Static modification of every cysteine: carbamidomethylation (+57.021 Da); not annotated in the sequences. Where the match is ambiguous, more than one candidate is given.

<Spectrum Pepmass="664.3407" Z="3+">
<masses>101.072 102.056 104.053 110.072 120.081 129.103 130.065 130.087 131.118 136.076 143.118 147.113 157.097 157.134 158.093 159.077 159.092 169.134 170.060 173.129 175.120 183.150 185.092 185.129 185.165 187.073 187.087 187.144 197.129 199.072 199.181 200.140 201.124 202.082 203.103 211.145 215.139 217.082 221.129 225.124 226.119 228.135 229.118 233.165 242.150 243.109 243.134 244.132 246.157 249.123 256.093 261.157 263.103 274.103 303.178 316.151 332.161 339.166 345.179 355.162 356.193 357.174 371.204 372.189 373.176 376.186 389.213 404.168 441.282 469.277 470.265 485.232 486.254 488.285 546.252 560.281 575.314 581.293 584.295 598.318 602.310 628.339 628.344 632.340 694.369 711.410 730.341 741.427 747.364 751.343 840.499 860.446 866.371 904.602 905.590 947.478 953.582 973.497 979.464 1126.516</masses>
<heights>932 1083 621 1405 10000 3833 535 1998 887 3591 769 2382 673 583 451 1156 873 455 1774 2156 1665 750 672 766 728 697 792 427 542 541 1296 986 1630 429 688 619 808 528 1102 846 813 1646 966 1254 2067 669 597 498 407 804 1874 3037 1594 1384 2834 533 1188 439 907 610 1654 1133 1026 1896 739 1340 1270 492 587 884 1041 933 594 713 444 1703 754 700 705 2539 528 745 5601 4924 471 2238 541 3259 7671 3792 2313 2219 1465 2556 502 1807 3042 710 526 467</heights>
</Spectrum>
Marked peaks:
| m/z | ion |
|---|---|
| 147.11 | y1 |
| 261.16 | y2 |
| 389.21 | y3 |
| 488.29 | y4 |
| 575.31 | y5 |
| 632.34 | y6 |
| 747.36 | y7 |
| 860.45 | y8 |
| 947.48 | y9 |
| 242.15 | b2 |
| 356.19 | b3 |
| 469.28 | b4 |
| 598.32 | b5 |
| 711.41 | b6 |
| 973.50 | b8 |
| 129.10 | y1-H2O |
| 130.09 | y1-NH3 |
| 244.13 | y2-NH3 |
| 371.20 | y3-H2O |
| 372.19 | y3-NH3 |
| 730.34 | y7-NH3 |
| 225.12 | b2-NH3 |
| 339.17 | b3-NH3 |
| 581.29 | b5-NH3 |
| 694.37 | b6-NH3 |
| 441.28 | a4 |
| 256.09 | DAS-H2O internal |
| 274.10 | DAS internal |
| 316.15 | SLD internal |
| 357.17 | NIE internal |
| 376.19 | LFD internal |
| 485.23 | QNIE internal |
| 101.07 | imm(Q) |
| 102.06 | imm(E) |
| 120.08 | imm(F) |
Candidate peptides:
#1 LQNIELFDASLDGSVQNK 99%
Calculated mass: 1990.0007 Da
Share of listed intensity explained: 47%
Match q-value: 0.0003
Protein match: Heat shock protein, mitochondrial, putative (Tb11.02.0250, Q386P5)
Position in protein: 584-601
Organism: Trypanosoma brucei
Precursor neutral mass: 1990.000 Da
Order not fixed by the main ion series: L1-Q2, F7-D8

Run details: Source organism: Trypanosoma brucei. Proteins were digested with trypsin. MS instrument: Q Exactive. Charge deconvolution was applied to those fragments whose charge was readable.